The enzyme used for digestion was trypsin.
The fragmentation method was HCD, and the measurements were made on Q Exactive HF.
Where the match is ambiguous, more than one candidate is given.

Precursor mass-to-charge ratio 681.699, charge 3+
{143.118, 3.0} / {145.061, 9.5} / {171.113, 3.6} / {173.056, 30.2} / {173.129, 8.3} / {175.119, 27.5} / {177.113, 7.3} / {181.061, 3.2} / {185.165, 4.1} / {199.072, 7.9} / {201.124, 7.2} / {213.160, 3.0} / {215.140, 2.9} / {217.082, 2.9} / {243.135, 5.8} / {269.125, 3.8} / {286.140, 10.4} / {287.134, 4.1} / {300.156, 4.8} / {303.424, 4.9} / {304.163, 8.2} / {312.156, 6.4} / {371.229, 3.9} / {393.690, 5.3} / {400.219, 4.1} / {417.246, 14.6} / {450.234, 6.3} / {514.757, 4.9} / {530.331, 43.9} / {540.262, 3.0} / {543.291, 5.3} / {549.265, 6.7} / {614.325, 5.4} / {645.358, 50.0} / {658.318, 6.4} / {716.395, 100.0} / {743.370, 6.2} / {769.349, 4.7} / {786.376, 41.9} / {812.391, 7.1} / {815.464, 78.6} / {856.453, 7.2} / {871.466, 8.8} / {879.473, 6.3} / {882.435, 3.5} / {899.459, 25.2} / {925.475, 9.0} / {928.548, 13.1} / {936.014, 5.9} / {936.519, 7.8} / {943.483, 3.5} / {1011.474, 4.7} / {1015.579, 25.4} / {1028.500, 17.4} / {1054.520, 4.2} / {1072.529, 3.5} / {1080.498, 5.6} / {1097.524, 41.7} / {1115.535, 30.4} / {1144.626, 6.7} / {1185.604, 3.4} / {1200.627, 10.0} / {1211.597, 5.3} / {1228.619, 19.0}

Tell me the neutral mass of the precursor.
Result 2042.075 Da; calc: (m/z − 1.00728) × 3.

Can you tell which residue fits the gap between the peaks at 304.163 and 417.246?
The two peaks differ by 113.083; this matches leucine or isoleucine (L/I), residue mass 113.084.

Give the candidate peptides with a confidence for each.
- (carb)-ELTRDQLESLVADIIER - 0.90

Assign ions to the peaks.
{"175.12": "y1", "304.16": "y2", "417.25": "y3", "530.33": "y4", "645.36": "y5", "716.40": "y6", "815.46": "y7", "928.55": "y8", "1015.58": "y9", "1144.63": "y10", "879.47": "y15(2+)", "936.01": "y16(2+)", "173.06": "b1", "286.14": "b2", "543.29": "b4", "658.32": "b5", "786.38": "b6", "393.69": "b6(2+)", "899.46": "b7", "450.23": "b7(2+)", "1028.50": "b8", "514.76": "b8(2+)", "1115.54": "b9", "1228.62": "b10", "287.13": "y2-NH3", "400.22": "y3-NH3", "769.35": "b6-NH3", "882.44": "b7-NH3", "1011.47": "b8-NH3", "1097.52": "b9-H2O", "549.27": "b9-H2O(2+)", "1211.60": "b10-NH3", "145.06": "a1", "871.47": "a7", "1200.63": "a10", "143.12": "internal VA-CO", "171.11": "internal VA", "173.13": "internal SL-CO", "185.17": "internal LV-CO", "199.07": "internal ES-H2O", "201.12": "internal SL", "213.16": "internal LV", "215.14": "internal LT", "217.08": "internal ES", "243.14": "internal LE", "300.16": "internal ADI", "371.23": "internal SLVA", "936.52": "y16(2+) iso1"}

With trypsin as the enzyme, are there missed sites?
It contains 1, located after R4.

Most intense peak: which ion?
The peak at m/z 716.395 comes from y6, that is, the last 6 residues (ADIIER), charge 1+.